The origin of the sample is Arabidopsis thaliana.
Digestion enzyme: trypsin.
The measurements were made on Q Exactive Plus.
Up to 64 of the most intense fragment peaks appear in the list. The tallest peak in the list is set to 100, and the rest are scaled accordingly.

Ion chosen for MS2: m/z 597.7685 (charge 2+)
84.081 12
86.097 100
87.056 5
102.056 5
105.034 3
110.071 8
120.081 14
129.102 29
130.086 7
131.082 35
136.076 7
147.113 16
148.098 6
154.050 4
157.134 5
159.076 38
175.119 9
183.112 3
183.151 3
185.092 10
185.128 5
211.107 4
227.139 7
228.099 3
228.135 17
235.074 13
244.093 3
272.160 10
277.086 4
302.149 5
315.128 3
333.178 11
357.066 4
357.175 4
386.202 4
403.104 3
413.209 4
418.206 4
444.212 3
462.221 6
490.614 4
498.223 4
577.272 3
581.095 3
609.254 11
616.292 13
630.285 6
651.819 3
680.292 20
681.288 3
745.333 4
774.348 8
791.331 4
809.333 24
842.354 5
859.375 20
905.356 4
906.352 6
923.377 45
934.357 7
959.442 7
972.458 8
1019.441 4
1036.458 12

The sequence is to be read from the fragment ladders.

The precursor appears at m/z 597.7685 with charge 2+; its neutral mass is 1193.522 Da.

From a start of water plus a proton (19.018), the y ions read from the C-terminal end:
y1 147.113: +128.095 = K
y 333.178: +186.065 = possibly W, or A + D, or E + G (order not shown)
y 462.221: +129.043 = E
y 609.254: +147.033 = M(+15.99)
y 680.292: +71.038 = A
y 809.333: +129.041 = E
y 923.377: +114.044 = N
y 1036.458: +113.081 = L/I
Subtract the last y ion from the whole peptide (MH+): 158.07 = possibly A + S, or G + T (order not shown)

b fragments, read from the N-terminus, starting with one proton (1.007):
b2 159.076: +158.069 = possibly A + S, or G + T (order not shown)
b3 272.160: +113.084 = L/I
b4 386.202: +114.042 = N

Combined: [158.069]LNEAM[+15.9949]E[186.065]K. These steps give only the mass of each gap. L stands for leucine or isoleucine, which have the same mass.

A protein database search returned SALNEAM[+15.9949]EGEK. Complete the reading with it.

The gap of 158.069 is SA, calculated 158.069.
The gap of 186.065 is GE, calculated 186.064.
Peptide mass: 1193.523 Da (calculated).

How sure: very high, 99%
Matched peaks: 147.113 (y1) | 333.178 (y3) | 462.221 (y4) | 609.254 (y5) | 680.292 (y6) | 809.333 (y7) | 923.377 (y8) | 1036.458 (y9) | 159.076 (b2) | 272.160 (b3) | 386.202 (b4) | 129.102 (y1-H2O) | 130.086 (y1-NH3) | 444.212 (y4-H2O) | 616.292 (y6-CH4SO) | 745.333 (y7-CH4SO) | 791.331 (y7-H2O) | 859.375 (y8-CH4SO) | 906.352 (y8-NH3) | 972.458 (y9-CH4SO) | 1019.441 (y9-NH3) | 498.223 (b5-NH3) | 131.082 (a2) | 157.134 (int(AL-CO)) | 185.128 (int(AL)) | 228.135 (int(LN)) | 244.093 (int(NE)) | 277.086 (int(M[+15.9949]E)) | 315.128 (int(NEA)) | 357.175 (int(LNE)) | 84.081 (immonium K-NH3) | 86.097 (immonium L/I) | 87.056 (immonium N) | 102.056 (immonium E)